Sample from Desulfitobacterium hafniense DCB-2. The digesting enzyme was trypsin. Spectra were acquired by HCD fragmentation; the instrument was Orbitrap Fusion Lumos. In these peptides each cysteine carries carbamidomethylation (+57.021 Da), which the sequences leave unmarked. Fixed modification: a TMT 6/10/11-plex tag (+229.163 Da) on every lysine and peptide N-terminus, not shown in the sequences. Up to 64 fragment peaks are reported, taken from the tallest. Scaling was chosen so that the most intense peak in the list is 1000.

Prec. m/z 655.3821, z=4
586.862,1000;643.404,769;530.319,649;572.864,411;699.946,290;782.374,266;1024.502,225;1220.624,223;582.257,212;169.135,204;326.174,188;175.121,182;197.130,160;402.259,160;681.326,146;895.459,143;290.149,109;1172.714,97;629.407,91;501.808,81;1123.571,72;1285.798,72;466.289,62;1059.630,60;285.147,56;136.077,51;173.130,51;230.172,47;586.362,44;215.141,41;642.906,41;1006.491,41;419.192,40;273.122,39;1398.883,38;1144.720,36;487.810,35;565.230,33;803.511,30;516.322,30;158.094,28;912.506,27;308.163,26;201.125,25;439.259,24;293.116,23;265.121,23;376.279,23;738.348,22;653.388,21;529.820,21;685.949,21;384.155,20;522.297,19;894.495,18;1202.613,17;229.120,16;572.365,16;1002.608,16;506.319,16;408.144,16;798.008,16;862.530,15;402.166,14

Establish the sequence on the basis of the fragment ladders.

Neutral mass 2617.499 Da (precursor m/z 655.3821, 4+).

y ladder, starting at 19.018 for water plus a proton, read from the C-terminus:
y1 175.121: +156.103 = R
y2 290.149: +115.028 = D
y3 419.192: +129.043 = E
y4 582.257: +163.065 = Y
y5 681.326: +99.069 = V
y6 782.374: +101.048 = T
y7 895.459: +113.085 = L/I
y8 1024.502: +129.043 = E
y9 1123.571: +99.069 = V
y10 1220.624: +97.053 = P
Mass difference, last y ion to MH+: 1397.88 = unidentified residues

b-ion ladder, read starting at the N-terminus, from a single proton (1.007):
b? 803.511: +802.504 = unidentified residues
b? 1002.608: +199.097 = perhaps A + Q (order unknown)
b? 1059.630: +57.022 = G
b? 1172.714: +113.084 = L/I
b? 1285.798: +113.084 = L/I
b? 1398.883: +113.085 = L/I

So far the sequence reads <gap 802.504><gap 199.097>GLLLPVELTVYEDR, with masses in place of the unread parts. L stands for leucine or isoleucine, which have the same mass.

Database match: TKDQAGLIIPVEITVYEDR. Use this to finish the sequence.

802.504 = [+229.1629]-TK[+229.1629]D (calculated 802.495)
199.097 = QA (calculated 199.096)
Calculated mass 2617.473 Da; observed 2617.499 Da.

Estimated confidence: 99%
Fragment assignments: 586.86 (b7++) | 643.40 (b8++) | 530.32 (b6++) | 699.95 (b9++) | 782.37 (y6) | 1024.50 (y8) | 1220.62 (y10) | 582.26 (y4) | 169.14 (int(PV-CO)) | 326.17 (int(PVE)) | 175.12 (y1) | 197.13 (int(PV)) | 402.26 (b3++) | 681.33 (y5) | 895.46 (y7) | 290.15 (y2) | 1172.71 (b7) | 501.81 (b5++) | 1123.57 (y9) | 1285.80 (b8) | 466.29 (b4++) | 1059.63 (b6) | 136.08 (Imm-Y) | 173.13 (int(TV-CO)) | 230.17 (cleaved tag) | 215.14 (int(IT)) | 1006.49 (y8-H2O) | 419.19 (y3) | 273.12 (y2-NH3) | 1398.88 (b9) | 1144.72 (a7) | 565.23 (y4-NH3) | 803.51 (b3) | 158.09 (y1-NH3) | 308.16 (int(PVE-H2O)) | 201.13 (int(TV)) | 439.26 (int(IPVE)) | 293.12 (int(YE)) | 265.12 (int(YE-CO)) | 1202.61 (y10-H2O) | 229.12 (int(VE)) | 1002.61 (b5) | 408.14 (int(YED)) | 798.01 (b11++) | 862.53 (b12++) | 402.17 (y3-NH3)